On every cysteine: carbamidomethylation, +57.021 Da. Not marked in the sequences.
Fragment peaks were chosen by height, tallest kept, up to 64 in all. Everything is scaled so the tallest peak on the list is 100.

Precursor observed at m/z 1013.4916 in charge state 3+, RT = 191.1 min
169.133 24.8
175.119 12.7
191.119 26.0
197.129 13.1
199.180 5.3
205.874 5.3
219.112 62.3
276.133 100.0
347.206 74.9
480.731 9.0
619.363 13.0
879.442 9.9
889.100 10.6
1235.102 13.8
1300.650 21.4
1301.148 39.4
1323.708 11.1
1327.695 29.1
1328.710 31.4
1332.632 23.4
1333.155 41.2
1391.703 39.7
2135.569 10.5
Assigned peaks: 175.119 = y1, 619.363 = y5, 1391.703 = y12, 1332.632 = y23²⁺, 219.112 = b2, 276.133 = b3, 1327.695 = y12-CH4SO, 1300.650 = y23-CH4SO²⁺, 191.119 = a2, 169.133 = internal-VP-CO, 197.129 = internal-VP, 1301.148 = y23-CH4SO²⁺ isotope, 1328.710 = y12-CH4SO isotope
Suggested sequence: FAGVPVFNGLTDEYHPTQM[+15.9949]LADVLTMR
Match confidence: about even
Neutral mass: 3037.453 Da

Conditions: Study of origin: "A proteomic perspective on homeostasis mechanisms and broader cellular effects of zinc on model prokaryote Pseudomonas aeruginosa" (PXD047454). The sample derives from Pseudomonas aeruginosa PAO1. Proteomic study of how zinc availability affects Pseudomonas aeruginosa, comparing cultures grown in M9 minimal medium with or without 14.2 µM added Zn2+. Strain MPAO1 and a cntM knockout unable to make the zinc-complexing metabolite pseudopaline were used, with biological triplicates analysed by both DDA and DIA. Sample details: material: cells; medium: M9 minimal medium; time: 16 h (mid-log phase). Digestion was done with trypsin. Note that the instrument was Q Exactive.